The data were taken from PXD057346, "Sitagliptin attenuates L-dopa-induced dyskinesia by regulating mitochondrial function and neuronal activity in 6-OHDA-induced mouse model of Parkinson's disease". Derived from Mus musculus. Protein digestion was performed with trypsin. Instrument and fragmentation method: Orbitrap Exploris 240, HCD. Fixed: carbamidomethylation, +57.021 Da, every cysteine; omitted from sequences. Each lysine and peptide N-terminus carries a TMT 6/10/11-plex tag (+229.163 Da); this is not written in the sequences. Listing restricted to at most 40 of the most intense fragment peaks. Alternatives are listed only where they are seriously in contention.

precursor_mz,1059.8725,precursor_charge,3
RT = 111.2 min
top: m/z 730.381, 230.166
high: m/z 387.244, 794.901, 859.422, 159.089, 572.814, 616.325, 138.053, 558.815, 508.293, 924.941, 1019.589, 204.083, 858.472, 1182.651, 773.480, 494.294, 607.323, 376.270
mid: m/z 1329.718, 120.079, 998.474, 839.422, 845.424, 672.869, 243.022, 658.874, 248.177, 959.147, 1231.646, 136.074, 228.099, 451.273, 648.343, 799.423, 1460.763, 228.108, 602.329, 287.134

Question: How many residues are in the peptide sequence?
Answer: Peptide length = 21 residues.

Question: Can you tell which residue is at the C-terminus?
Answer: It is valine (V).

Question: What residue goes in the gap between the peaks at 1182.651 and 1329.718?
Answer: Between the peaks lies a gap of 147.067, matching phenylalanine (F), for which the residue mass is 147.068.

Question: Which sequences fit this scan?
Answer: AKDQNESLDEEMFYKLTSGWV
Conf.: near certain, 99%

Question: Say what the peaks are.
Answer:
* 120.079 = imm(F)
* 136.074 = imm(Y)
* 159.089 = imm(W)
* 230.166 = whole tag
* 387.244 = b3++
* 451.273 = b4++
* 508.293 = b5++
* 572.814 = b6++
* 607.323 = b7-H2O++
* 616.325 = b7++
* 672.869 = b8++
* 730.381 = b9++
* 773.480 = b3+
* 794.901 = b10++
* 799.423 = internal MFYK
* 859.422 = b11++
* 924.941 = b12++
* 998.474 = b13++
* 1019.589 = y7+
* 1182.651 = y8+
* 1231.646 = b7+
* 1329.718 = y9+
* 1460.763 = y10+